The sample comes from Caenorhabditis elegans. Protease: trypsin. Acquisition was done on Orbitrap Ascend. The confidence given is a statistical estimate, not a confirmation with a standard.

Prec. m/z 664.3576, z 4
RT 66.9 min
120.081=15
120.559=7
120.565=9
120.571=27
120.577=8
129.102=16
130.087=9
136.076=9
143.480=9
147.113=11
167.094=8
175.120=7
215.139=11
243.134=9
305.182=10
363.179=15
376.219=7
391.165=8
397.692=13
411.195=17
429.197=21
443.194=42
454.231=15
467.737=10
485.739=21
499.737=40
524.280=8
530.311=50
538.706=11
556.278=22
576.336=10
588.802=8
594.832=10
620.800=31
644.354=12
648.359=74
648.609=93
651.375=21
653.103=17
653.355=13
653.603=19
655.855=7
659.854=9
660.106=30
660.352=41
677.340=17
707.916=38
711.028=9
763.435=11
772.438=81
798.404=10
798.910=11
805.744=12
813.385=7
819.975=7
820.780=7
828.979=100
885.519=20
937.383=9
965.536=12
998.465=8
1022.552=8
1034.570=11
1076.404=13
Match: H[Carbamidomethyl]RM[Oxidation]INC[Carbamidomethyl]LLELLELRVDTVAGTK (70%); else [Carbamidomethyl]-HRM[Oxidation]INC[Carbamidomethyl]LLELLELRVDTVAGTK (15%); else none of these (15%)
The fragments leave the site open.
Protein: Condensin complex subunit 1 (dpy-28, Q9U2M1)
Taxon: Caenorhabditis elegans
Peak annotations (best match):
129.102 → y1-18
130.087 → y1-17
147.113 → y1
167.094 → a1
215.139 → internal-LE-28
243.134 → internal-LE
305.182 → y3
363.179 → b5^2
376.219 → y4
443.194 → b6^2
499.737 → b7^2
530.311 → y10^2
556.278 → b8^2
576.336 → y6
594.832 → y11^2
620.800 → b9^2
648.359 → prec-64^4
648.609 → prec-64^4 13C
651.375 → y12^2
659.854 → prec-18^4
660.106 → prec-17^4
660.352 → prec-17^4 13C
677.340 → b10^2
707.916 → y13^2
763.435 → y14-18^2
772.438 → y14^2
798.404 → b12^2
798.910 → b12^2 13C
819.975 → y15-18^2
820.780 → y21^3
828.979 → y15^2
885.519 → y16^2
965.536 → y17^2
998.465 → b7
1022.552 → y18^2